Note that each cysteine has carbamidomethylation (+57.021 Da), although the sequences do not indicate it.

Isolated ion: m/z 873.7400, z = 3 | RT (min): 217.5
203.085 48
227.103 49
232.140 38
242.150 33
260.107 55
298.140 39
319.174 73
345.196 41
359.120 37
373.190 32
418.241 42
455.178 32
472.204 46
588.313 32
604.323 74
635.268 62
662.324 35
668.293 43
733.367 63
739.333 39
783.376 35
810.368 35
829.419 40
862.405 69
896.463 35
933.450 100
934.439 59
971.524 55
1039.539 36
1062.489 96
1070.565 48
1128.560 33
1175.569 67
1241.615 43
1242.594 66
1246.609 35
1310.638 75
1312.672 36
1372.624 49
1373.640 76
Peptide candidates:
1. QDDLYPDTAGPEAALEAEEWVSGR - 0.99
Mods: none; Molecular formula: C113H167N29O43; Calculated monoisotopic mass: 2618.1773 Da; Error: +8.0 ppm; Explained intensity: 48%; Measured neutral mass: 2618.198 Da; Residues whose order the peaks leave open: Q1-D3, P6-A13, G23-R24
Matched peaks: y8+ 933.450; y9+ 1062.489; y5+ 604.323; y3+ 319.174; y7+ 862.405; y10+ 1175.569; y6+ 733.367; b5+ 635.268; internal PE 227.103; b4+ 472.204; y4+ 418.241; internal PEA 298.140; y2+ 232.140; b3+ 359.120; y11+ 1246.609; b4-NH3+ 455.178; internal WVS 373.190

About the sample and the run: The sample under study is from Homo sapiens. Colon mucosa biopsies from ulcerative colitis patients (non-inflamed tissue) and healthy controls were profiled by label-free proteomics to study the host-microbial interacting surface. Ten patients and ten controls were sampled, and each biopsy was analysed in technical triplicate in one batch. The sample: material: colon mucosa biopsy (sigmoid); clinical group: ulcerative colitis (non-inflamed tissue); method: nanoLC C18, Q Exactive Plus, positive DDA, label-free. How were the ions fragmented? By HCD.